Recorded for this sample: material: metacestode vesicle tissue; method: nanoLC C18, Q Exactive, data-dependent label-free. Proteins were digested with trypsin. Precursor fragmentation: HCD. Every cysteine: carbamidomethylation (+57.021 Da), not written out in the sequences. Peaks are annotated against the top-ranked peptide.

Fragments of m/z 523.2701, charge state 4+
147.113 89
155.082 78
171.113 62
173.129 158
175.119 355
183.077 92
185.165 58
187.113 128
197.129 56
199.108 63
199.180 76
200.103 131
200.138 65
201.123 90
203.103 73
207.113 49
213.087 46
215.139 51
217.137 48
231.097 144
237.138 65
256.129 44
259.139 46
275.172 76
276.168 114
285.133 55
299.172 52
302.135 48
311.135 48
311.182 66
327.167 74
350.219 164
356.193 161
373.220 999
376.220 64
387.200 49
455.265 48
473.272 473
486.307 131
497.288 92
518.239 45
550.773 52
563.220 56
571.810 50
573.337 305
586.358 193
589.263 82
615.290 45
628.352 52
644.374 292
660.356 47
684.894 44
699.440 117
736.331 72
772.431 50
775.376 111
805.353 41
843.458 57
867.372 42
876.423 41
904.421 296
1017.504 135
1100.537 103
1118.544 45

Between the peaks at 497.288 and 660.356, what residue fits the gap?
Here the gap is 163.068, a match for tyrosine (Y) with its residue mass of 163.063.

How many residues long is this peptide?
18 residues long.

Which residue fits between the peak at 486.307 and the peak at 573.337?
The spacing comes out at 87.030. That corresponds to serine (S), residue mass 87.032.

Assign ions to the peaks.
175.119 y1, 276.168 y2, 373.220 y3, 187.113 y3(2+), 486.307 y4, 573.337 y5, 644.374 y6, 772.431 y7, 350.219 b3, 497.288 b4, 660.356 b5, 775.376 b6, 904.421 b7, 1017.504 b8, 1118.544 b9, 259.139 y2-NH3, 356.193 y3-NH3, 1100.537 b9-H2O, 550.773 b9-H2O(2+), 615.290 b10-H2O(2+), 185.165 a2, 876.423 a7, 171.113 internal-PT-CO, 173.129 internal-SI-CO, 197.129 internal-LT-H2O, 199.108 internal-PT, 200.103 internal-AQ, 201.123 internal-SI, 203.103 internal-TE-CO, 213.087 internal-TE-H2O, 215.139 internal-LT, 231.097 internal-TE, 285.133 internal-HF, 302.135 internal-TEA

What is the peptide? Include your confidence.
LVHFYDELTEAQASIPTR 99%